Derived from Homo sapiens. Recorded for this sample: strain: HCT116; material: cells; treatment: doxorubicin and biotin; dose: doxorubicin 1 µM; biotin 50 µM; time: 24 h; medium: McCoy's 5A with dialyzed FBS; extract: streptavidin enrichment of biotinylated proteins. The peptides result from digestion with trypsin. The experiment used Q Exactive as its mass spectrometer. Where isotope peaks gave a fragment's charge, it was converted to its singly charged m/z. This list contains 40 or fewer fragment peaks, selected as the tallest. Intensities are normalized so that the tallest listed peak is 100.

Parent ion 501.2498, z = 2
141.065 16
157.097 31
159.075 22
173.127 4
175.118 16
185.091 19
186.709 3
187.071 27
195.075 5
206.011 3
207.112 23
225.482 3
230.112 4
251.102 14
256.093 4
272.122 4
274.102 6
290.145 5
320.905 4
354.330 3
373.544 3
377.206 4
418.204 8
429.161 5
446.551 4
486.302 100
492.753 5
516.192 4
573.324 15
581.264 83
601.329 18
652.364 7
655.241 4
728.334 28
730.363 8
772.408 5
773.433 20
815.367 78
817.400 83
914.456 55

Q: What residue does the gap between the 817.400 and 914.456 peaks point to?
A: Observed 97.056, residue mass 97.053, matched to proline (P).

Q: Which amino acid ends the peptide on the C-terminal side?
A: R (arginine).

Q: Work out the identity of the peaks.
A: 157.097 is a2, 175.118 is y1, 185.091 is b2, 272.122 is b3, 429.161 is int PSED, 486.302 is y4, 516.192 is b5, 601.329 is y5, 730.363 is y6, 817.400 is y7, 914.456 is y8

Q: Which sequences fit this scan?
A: SPSEDPLTR
Estimated confidence: near certain, 99%

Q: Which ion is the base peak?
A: m/z 486.302 is due to y4, that is, the last 4 residues (PLTR), charge 1+.